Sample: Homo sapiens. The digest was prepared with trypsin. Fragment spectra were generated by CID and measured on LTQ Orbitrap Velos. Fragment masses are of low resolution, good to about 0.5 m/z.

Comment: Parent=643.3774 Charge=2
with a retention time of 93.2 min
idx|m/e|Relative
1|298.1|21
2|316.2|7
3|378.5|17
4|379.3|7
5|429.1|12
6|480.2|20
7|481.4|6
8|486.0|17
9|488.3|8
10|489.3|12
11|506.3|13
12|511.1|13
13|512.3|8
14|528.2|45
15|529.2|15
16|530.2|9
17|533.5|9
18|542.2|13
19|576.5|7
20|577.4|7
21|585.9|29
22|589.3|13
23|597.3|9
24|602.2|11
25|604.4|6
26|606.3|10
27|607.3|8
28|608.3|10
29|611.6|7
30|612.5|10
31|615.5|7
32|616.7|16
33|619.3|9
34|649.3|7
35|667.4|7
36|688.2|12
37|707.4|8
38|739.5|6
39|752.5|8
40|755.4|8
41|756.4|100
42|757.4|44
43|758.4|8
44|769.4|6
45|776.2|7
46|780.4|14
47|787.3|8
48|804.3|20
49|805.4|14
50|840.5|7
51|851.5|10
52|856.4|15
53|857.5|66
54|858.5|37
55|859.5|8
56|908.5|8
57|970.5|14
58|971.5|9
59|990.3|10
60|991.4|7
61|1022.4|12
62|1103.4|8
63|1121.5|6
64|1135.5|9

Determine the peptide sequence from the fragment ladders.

The precursor appears at m/z 643.3774 with charge 2+; its neutral mass is 1284.740 Da.

Start at 19.018 (water plus a proton) and follow the y series from the C-terminus:
y 506.3: +487.3 = a stretch of undetermined residues
y 619.3: +113.0 = L/I
y 756.4: +137.1 = H
y 857.5: +101.1 = T
y 970.5: +113.0 = L/I
From the end of the y ladder to the whole peptide (MH+): 315.2 = perhaps E + W (order unknown)

b ladder (N-terminus first), start = proton (1.007):
b 316.2: +315.2 = perhaps E + W (order unknown)
b 429.1: +112.9 = L/I
b 667.4: +238.3 = perhaps H + T (order unknown)
b 780.4: +113.0 = L/I
b 908.5: +128.1 = K/Q
b 1022.4: +113.9 = N
b 1135.5: +113.1 = L/I
Spacing between the final b ion and MH+ minus water: 132.2 = a stretch of undetermined residues

Together the steps give (315.2 Da)LTHL(K/Q)NL(132.2 Da), with each open stretch written as its mass. L stands for leucine or isoleucine, which have the same mass.

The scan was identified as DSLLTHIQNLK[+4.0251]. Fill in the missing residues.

315.2 Da is DSL, whose residues add up to 315.143.
132.2 Da is K[+4.0251], whose residues add up to 132.120.
Peptide mass: 1284.734 Da (calculated).

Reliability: very strong
Peak assignments:
506.3	y4+
619.3	y5+
756.4	y6+
857.5	y7+
970.5	y8+
486.0	y8++
585.9	y10++
316.2	b3+
429.1	b4+
667.4	b6+
780.4	b7+
908.5	b8+
1022.4	b9+
1135.5	b10+
488.3	y4-H2O+
489.3	y4-NH3+
739.5	y6-NH3+
840.5	y7-NH3+
298.1	b3-H2O+
649.3	b6-H2O+
757.4	y6+ iso1
858.5	y7+ iso1
971.5	y8+ iso1